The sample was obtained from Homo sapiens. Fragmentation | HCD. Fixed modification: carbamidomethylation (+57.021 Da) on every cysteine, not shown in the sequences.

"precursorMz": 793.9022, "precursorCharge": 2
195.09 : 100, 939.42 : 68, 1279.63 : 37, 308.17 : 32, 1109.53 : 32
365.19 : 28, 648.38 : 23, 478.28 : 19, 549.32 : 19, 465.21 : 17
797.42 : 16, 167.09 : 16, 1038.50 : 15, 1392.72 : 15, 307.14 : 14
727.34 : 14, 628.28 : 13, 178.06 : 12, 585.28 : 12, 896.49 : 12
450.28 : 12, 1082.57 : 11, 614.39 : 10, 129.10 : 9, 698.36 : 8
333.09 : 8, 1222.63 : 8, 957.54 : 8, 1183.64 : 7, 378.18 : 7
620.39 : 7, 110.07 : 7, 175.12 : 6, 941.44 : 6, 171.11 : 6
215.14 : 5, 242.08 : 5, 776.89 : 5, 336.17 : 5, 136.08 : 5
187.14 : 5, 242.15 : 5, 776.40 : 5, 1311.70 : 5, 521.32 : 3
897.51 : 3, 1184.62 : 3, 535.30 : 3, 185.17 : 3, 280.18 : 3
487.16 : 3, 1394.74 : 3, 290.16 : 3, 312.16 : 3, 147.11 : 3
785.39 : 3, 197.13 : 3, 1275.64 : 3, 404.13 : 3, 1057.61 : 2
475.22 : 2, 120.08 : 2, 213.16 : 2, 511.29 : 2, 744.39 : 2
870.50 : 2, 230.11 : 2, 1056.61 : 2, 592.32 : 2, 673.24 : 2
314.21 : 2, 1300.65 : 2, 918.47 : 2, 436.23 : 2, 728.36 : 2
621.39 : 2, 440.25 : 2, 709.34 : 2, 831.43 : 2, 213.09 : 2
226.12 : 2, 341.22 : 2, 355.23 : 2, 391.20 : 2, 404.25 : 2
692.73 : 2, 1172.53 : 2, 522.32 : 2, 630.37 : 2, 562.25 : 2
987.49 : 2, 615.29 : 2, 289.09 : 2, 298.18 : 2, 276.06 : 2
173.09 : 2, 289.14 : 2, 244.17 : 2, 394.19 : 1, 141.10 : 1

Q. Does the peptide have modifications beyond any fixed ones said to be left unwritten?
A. None.

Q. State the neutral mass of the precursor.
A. By the relation M = (m/z − 1.00728) × 2, M is 1585.790 Da.

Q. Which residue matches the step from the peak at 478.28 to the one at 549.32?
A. Subtraction gives 71.04, which matches the residue mass of alanine (A) (71.04).

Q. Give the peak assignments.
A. 195.09 -> b_2, 939.42 -> y_8, 1279.63 -> y_12, 308.17 -> b_3, 1109.53 -> y_10, 365.19 -> b_4, 648.38 -> b_7, 478.28 -> b_5, 549.32 -> b_6, 465.21 -> y_4, 167.09 -> a_2, 1038.50 -> y_9, 1392.72 -> y_13, 307.14 -> y_2, 727.34 -> y_6, 628.28 -> y_5, 450.28 -> a_5, 129.10 -> y_1-H2O, 1222.63 -> y_11, 378.18 -> y_3, 110.07 -> Imm-H, 171.11 -> internal IG, 136.08 -> Imm-Y, 242.15 -> internal GIA, 280.18 -> a_3, 290.16 -> b_3-H2O, 312.16 -> internal VPD, 147.11 -> y_1, 785.39 -> parent-NH3²⁺, 197.13 -> internal VP, 475.22 -> internal PDVY, 709.34 -> y_6-H2O, 213.09 -> internal PD, 341.22 -> internal GIAV, 355.23 -> internal IGIA, 630.37 -> b_7-H2O, 562.25 -> internal PDVYS

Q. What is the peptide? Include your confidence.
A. GHIGIAVPDVYSACK - secure